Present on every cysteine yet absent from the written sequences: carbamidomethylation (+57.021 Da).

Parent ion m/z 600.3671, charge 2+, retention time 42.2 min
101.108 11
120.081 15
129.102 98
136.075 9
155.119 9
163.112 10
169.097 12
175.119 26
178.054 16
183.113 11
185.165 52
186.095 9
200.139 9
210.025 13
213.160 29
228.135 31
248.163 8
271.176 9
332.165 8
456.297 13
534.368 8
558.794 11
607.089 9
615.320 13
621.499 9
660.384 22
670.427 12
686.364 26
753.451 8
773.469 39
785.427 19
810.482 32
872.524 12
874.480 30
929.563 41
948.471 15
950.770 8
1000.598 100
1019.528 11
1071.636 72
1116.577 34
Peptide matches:
1) KAAGVILQMIR (very strong, 99%)
Calculated mass: 1198.7220 Da
Error: -2.0 ppm
Bond coverage: 6 of 10
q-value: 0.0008
Order not fixed by the main ion series: G4-V5, L7-I10
Identified fragments:
101.108  a1
175.119  y1
183.113  b2-NH3
200.139  b2
228.135  int. AGV
271.176  b3
660.384  y5
773.469  y6
929.563  y8
1000.598  y9
1071.636  y10
Probably co-isolated: LVLVDGSPAYVATHTTR/3 at m/z 600.66, with b2 213.160, y5 615.320, y7 785.427, y9 1019.528, y10 1116.577

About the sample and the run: Proteins were subjected to digestion with trypsin. Measured on Q Exactive (HCD).